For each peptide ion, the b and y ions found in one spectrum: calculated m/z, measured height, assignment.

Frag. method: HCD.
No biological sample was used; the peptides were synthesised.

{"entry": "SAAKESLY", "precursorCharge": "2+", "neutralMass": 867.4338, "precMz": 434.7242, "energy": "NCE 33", "Mz": [159.076, 182.081, 230.114, 295.165, 358.208, 382.197, 487.251, 574.283, 639.335, 687.367, 710.372, 781.409], "int": [37, 100, 3, 4, 4, 1, 11, 31, 8, 10, 25, 3], "label": ["b2", "y1", "b3", "y2", "b4", "y3", "b5", "b6", "y5", "b7", "y6", "y7"]}

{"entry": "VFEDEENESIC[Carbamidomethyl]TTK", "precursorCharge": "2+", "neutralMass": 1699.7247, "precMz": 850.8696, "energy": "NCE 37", "Mz": [147.113, 247.144, 248.160, 349.208, 491.214, 509.239, 620.256, 622.323, 709.355, 838.398, 952.440, 1081.483, 1192.500, 1210.526, 1325.553, 1454.595], "int": [13, 45, 28, 29, 16, 100, 3, 23, 47, 18, 27, 19, 4, 11, 17, 13], "label": ["y1", "b2", "y2", "y3", "b4", "y4", "b5", "y5", "y6", "y7", "y8", "y9", "b10", "y10", "y11", "y12"]}

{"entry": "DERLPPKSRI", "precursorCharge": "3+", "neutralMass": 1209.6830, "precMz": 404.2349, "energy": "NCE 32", "Mz": [132.102, 201.093, 245.077, 257.635, 288.203, 300.695, 306.161, 349.221, 375.235, 401.178, 405.763, 483.814, 503.330, 514.262, 548.335, 600.383, 611.315, 697.436], "int": [2, 5, 2, 5, 2, 8, 13, 15, 40, 63, 1, 3, 42, 100, 2, 82, 3, 5], "label": ["y1", "b3^2", "b2", "b4^2", "y2", "y5^2", "b5^2", "y6^2", "y3", "b3", "y7^2", "y8^2", "y4", "b4", "y9^2", "y5", "b5", "y6"]}

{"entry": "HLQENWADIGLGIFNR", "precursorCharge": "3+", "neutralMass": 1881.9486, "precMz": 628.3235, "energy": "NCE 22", "Mz": [175.119, 289.162, 360.214, 404.690, 436.230, 440.209, 497.723, 549.314, 554.265, 582.775, 606.336, 667.828, 719.420, 776.441, 994.438, 1004.552, 1164.543], "int": [9, 8, 7, 8, 39, 8, 9, 9, 24, 33, 100, 8, 20, 63, 57, 12, 28], "label": ["y1", "y2", "y6^2", "b6^2", "y3", "b7^2", "b8^2", "y4", "b9^2", "b10^2", "y5", "b12^2", "y6", "y7", "b8", "y9", "b10"]}